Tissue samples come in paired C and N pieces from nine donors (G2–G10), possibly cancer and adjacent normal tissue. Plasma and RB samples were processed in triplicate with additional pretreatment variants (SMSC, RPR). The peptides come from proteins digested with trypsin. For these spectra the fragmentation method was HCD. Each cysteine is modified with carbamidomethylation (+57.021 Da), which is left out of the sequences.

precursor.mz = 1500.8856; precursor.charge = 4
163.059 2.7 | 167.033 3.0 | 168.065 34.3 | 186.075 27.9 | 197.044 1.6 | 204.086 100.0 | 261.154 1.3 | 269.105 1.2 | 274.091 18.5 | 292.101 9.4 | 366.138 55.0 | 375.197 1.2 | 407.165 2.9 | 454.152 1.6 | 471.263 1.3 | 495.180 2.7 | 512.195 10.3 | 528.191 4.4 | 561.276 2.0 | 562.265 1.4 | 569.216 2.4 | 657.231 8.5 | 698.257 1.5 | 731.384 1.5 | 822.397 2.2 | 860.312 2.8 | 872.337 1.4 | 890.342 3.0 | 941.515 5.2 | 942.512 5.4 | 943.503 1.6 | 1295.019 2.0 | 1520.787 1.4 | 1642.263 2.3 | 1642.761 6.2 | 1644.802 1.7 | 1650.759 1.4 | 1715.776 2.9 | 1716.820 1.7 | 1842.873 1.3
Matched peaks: -
Peptide candidates: no reliable match
Neutral mass: 5999.513 Da